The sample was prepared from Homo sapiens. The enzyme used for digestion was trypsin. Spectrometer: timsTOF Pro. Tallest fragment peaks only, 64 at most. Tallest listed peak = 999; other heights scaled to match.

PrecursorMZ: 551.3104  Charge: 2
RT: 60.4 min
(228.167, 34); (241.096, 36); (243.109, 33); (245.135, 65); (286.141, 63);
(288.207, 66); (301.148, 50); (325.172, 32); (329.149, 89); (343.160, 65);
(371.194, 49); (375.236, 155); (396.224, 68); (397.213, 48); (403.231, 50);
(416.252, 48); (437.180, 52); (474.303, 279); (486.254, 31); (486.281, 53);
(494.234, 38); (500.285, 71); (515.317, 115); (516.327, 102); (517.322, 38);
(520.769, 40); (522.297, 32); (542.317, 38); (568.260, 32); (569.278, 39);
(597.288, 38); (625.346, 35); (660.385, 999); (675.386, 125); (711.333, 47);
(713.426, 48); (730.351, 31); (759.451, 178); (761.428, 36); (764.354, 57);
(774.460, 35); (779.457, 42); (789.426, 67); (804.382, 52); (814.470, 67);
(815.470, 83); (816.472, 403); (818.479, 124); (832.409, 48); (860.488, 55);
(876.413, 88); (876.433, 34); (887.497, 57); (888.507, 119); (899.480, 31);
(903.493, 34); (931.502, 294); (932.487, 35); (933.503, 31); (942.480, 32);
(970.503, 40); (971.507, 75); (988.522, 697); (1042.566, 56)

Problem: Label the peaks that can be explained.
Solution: 286.141: b3, 288.207: y2, 329.149: internal GDGV, 343.160: b4, 375.236: y3, 474.303: y4, 486.254: y9-17^2, 660.385: y5, 759.451: y6, 816.472: y7, 931.502: y8, 970.503: y9-18, 971.507: y9-17, 988.522: y9

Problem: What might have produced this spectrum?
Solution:
  IGDGVWVSIR: 0.99

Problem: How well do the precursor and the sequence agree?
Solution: The calculated m/z comes out at 551.3062, for an error of +7.6 ppm.

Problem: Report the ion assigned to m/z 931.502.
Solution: What appears at m/z 931.502 is y8, namely the last 8 residues (DGVWVSIR), charge 1+.

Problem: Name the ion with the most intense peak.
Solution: The ion y5 gives the peak at m/z 660.385; it corresponds to the last 5 residues (WVSIR), charge 1+.